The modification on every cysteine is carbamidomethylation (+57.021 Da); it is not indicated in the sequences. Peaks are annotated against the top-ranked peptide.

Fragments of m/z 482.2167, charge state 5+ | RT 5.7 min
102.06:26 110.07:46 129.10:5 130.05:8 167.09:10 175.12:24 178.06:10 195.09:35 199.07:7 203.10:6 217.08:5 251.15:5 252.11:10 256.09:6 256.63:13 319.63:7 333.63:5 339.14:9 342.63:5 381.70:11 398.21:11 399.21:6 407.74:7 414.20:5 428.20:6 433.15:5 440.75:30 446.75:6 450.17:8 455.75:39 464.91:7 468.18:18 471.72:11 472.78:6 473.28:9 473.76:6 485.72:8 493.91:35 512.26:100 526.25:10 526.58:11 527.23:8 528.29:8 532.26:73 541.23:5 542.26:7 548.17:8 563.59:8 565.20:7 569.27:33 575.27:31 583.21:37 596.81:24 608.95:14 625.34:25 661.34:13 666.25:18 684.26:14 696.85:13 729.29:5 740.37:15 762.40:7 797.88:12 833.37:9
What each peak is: 175.12 y1, 399.21 y3, 512.26 y4, 256.63 y4 2+, 625.34 y5, 762.40 y6, 381.70 y6 2+, 596.81 y9 2+, 398.21 y9 3+, 661.34 y10 2+, 696.85 y11 2+, 464.91 y11 3+, 740.37 y12 2+, 493.91 y12 3+, 797.88 y13 2+, 532.26 y13 3+, 575.27 y14 3+, 608.95 y15 3+, 195.09 b2, 252.11 b3, 339.14 b4, 468.18 b5, 583.21 b6, 684.26 b7, 342.63 b7 2+, 450.17 b5-H2O, 565.20 b6-H2O, 666.25 b7-H2O, 333.63 b7-H2O 2+, 167.09 a2, 199.07 int SE-H2O, 217.08 int SE, 251.15 int HL, 102.06 immonium E, 110.07 immonium H
Sequence: GHGSEDTEDSAEHRHHLP[Oxidation]SHR (confidence 80%); GHGSEDTEDSAEHRHHLPSH[Oxidation]R (confidence 5%)
The peaks do not settle the modification site.
Protein: Sarcoplasmic reticulum histidine-rich calcium-binding protein (HRC, P23327); Neutral mass: 2406.047 Da

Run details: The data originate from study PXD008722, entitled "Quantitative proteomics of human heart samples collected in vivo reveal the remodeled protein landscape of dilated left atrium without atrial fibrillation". The sample comes from Homo sapiens. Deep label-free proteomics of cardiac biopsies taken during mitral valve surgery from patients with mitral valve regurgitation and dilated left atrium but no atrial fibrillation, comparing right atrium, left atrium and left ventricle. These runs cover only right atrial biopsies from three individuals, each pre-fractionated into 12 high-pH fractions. Conditions of this sample: material: right atrium biopsy; clinical group: mitral valve regurgitation; fraction: 7. Peptides were generated by digestion with trypsin. The mass spectrometer used was Q Exactive, with HCD as the fragmentation method.